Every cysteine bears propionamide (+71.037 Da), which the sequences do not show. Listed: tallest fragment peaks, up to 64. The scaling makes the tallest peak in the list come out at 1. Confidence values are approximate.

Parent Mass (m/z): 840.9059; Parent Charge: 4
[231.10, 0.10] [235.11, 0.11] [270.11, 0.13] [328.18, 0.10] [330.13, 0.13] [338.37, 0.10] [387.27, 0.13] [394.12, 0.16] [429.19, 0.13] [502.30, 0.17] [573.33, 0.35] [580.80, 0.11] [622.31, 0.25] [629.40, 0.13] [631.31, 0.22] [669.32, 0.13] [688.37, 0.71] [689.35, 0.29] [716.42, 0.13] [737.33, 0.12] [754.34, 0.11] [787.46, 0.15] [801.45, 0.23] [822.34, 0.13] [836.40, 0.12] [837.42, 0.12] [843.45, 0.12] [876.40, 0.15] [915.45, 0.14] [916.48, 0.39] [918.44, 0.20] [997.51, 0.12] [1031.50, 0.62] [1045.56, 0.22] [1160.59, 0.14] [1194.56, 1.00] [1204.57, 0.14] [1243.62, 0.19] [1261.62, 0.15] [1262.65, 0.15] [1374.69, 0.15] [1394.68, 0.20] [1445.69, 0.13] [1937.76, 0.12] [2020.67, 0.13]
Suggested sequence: TEEKPIFSLDTISSAESMSIYDDIDADVLR
Certainty: highly likely, 90%
Other possibilities: none
Mods: none
Formula: C145H230N34O55S
Precursor mass error: -0.6 ppm
Explained intensity: 67%
Bonds covered: 14 of 29
Measured neutral mass: 3359.594 Da
Identified fragments:
b2 231.10
int. FS 235.11
int. DVL 328.18
y3 387.27
int. YDD 394.12
y4 502.30
y5 573.33
b10^2 580.80
b11-H2O^2 622.31
b11^2 631.31
y6 688.37
y7 801.45
precursor-H2O^4 836.40
b8-NH3 915.45
y8 916.48
b17^2 918.44
y9 1031.50
b9 1045.56
b10 1160.59
y10 1194.56
b11-H2O 1243.62
b11 1261.62
y12 1394.68

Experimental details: The sample under study is from Bos taurus. Sample conditions: strain: German Holstein; material: kidney cortex and medulla; medium: total mixed ration, 15% crude protein. Digestion: trypsin. For these measurements the instrument was Q Exactive HF.